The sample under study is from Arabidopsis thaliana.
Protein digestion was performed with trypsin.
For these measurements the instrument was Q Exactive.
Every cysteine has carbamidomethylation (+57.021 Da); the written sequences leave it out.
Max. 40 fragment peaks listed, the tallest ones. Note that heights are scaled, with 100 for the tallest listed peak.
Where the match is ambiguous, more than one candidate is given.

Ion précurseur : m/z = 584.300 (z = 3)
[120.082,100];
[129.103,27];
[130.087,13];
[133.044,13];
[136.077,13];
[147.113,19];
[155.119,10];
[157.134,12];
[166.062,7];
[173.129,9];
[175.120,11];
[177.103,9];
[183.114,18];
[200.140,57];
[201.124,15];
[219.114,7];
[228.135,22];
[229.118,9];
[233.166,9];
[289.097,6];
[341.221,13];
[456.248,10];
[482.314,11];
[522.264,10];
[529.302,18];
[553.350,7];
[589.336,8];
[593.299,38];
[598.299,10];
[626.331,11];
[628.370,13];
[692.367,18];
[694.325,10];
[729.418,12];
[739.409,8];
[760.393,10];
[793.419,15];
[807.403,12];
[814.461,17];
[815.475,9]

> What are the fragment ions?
[(200.140, "a2"), (593.299, "y5"), (129.103, "y1-18"), (228.135, "b2"), (147.113, "y1"), (529.302, "y5-64"), (692.367, "y6"), (793.419, "y7"), (628.370, "y6-64"), (341.221, "b3"), (130.087, "y1-17"), (133.044, "immonium C(cam)"), (729.418, "y7-64"), (456.248, "b4"), (522.264, "y4")]

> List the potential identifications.
1. NLLDLTCQTVADM[Oxidation]IK (firm)

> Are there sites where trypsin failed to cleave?
None present.

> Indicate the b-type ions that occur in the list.
b2, b3 and b4.